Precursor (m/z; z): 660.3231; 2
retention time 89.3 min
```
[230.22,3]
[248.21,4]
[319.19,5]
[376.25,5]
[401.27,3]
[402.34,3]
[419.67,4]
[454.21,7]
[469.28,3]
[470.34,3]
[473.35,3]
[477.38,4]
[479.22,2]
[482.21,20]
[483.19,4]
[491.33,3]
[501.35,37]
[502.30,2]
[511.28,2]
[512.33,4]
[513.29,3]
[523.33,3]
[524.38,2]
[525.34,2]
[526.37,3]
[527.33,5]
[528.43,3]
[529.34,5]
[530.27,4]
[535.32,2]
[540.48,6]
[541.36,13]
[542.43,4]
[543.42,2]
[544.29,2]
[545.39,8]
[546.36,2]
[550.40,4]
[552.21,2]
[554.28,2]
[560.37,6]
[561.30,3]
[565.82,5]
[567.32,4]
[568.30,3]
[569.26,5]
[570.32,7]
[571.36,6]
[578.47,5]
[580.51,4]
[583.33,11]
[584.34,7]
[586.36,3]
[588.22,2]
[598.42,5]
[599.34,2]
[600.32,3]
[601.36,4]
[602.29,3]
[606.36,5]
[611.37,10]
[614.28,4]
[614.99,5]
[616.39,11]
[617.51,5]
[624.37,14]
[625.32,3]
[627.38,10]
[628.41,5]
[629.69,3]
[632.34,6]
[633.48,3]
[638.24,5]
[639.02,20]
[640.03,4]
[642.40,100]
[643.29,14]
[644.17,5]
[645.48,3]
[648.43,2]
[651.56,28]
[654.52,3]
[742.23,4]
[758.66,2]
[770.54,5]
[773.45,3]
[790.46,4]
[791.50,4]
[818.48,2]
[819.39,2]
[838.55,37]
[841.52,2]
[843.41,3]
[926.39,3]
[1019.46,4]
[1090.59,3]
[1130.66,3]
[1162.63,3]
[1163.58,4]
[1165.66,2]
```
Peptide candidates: {"[Acetyl]-M[Oxidation]EYPYTTK[TMT6plex]": 0.99}
Elemental formula: C57[13C]4H91N10[15N]O19S
Theoretical neutral mass: 1318.6318 Da
Mass error: -0.1 ppm
Measured neutral mass: 1318.632 Da
Peak annotations:
319.19 b2
376.25 y1
454.21 a3
477.38 y2
482.21 b3
483.19 b3 iso1
501.35 y6 2+
578.47 y3
651.56 precursor-H2O 2+
742.23 b5
838.55 y5
843.41 b6
926.39 b7-H2O
1130.66 y7

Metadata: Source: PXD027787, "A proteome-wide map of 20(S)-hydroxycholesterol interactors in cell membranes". The sample under study is from Mus musculus. Recorded for this sample: strain: NIH3T3; material: cell lysate; extract: biotinylated 20(S)-hydroxycholesterol probe pulldown; method: TMT6plex labelling, real-time search. enzyme=trypsin. Ions fragmented via CID. The fragment scans are low resolution (about ±0.5 m/z).